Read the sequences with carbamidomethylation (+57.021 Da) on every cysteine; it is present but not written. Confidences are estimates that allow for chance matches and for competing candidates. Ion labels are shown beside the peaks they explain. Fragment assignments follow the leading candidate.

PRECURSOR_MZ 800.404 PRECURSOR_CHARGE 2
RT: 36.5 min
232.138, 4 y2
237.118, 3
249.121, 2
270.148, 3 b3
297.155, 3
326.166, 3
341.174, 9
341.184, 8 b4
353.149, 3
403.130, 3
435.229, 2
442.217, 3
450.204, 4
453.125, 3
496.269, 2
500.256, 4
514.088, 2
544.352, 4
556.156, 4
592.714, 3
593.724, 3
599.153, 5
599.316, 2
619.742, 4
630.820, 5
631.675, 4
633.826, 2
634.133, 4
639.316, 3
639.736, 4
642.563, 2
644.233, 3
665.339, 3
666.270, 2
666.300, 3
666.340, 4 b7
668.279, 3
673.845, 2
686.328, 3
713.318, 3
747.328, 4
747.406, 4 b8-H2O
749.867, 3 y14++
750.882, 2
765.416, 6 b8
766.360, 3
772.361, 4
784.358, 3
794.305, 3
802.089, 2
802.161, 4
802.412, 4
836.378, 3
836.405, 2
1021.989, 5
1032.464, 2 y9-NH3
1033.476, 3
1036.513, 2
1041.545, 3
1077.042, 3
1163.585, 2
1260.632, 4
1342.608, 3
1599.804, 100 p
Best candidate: TPAAPLDVPVYEDGR [highly likely, 90%]
Molecular formula: C71H110N18O24
Calculated monoisotopic mass: 1598.7940 Da
Cleavages seen: 6 of 14
Organism: Caulobacter vibrioides
Order not fixed by the main ion series: P2-A3, P5-D7, P9-D13, G14-R15

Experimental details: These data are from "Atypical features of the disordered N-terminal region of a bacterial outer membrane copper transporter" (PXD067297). The sample was taken from Caulobacter vibrioides NA1000. Recorded for this sample: strain: NA1000; medium: PYE. Enzymatic digestion was performed using trypsin. Instrument for these spectra: timsTOF Pro.